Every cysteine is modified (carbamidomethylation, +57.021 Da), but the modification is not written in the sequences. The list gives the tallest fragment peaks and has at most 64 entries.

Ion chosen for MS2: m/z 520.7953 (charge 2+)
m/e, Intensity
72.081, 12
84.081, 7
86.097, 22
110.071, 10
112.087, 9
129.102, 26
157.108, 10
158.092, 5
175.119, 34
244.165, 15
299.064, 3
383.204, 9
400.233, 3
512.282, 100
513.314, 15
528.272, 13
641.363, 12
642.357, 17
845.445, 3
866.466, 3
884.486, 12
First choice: RLEELPAGR 99%
Calculated mass: 1039.5774 Da
Backbone bonds with an ion: 5 of 8
Taxon: Pseudomonas putida
Observed mass: 1039.576 Da
Residues the ladder does not order: L2-E3, P6-G8
Peak annotations: 86.097 is immonium L/I | 112.087 is immonium R-17 | 157.108 is y1-18 | 158.092 is y1-17 | 175.119 is y1 | 383.204 is y4-17 | 400.233 is y4 | 512.282 is precursor-17^2 | 513.314 is y5 | 528.272 is b4 | 641.363 is b5 | 642.357 is y6 | 866.466 is b8 | 884.486 is y8

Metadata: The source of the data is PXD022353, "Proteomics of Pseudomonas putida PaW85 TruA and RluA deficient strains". Biological source: Pseudomonas putida KT2440. Sample conditions: strain: PaW85 (KT2440 isogenic); material: whole cells; genotype: rluA deletion; medium: M9 glucose + casamino acids; time: mid-log phase. The peptides result from digestion with trypsin. MS/MS acquired on LTQ Orbitrap XL.